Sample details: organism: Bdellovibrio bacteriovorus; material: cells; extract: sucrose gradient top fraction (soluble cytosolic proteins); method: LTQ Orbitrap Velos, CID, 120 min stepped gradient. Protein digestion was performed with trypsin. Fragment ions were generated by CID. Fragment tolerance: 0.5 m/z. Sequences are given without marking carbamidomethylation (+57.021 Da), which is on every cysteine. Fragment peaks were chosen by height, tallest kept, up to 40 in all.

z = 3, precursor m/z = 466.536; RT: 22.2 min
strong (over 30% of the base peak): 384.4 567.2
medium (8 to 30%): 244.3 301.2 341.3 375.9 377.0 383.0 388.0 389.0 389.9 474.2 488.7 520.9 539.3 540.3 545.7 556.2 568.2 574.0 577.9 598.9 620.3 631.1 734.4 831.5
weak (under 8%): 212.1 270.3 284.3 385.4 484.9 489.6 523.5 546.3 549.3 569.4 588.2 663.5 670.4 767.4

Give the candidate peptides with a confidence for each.
HYEHPNM(+15.99)DNPK
How sure: 99%
Runners-up: none

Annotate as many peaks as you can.
567.2 b(4)
577.9 b(9)++
520.9 b(8)++
631.1 y(10)++
568.2 b(4) isotope
301.2 b(2)
539.3 a(4)
734.4 y(6)
341.3 y(3)-NH3
620.3 y(5)
244.3 y(2)
831.5 y(7)
284.3 b(4)++
484.9 y(8)++

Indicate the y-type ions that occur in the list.
y2, y5, y6, y7, y8 and y10.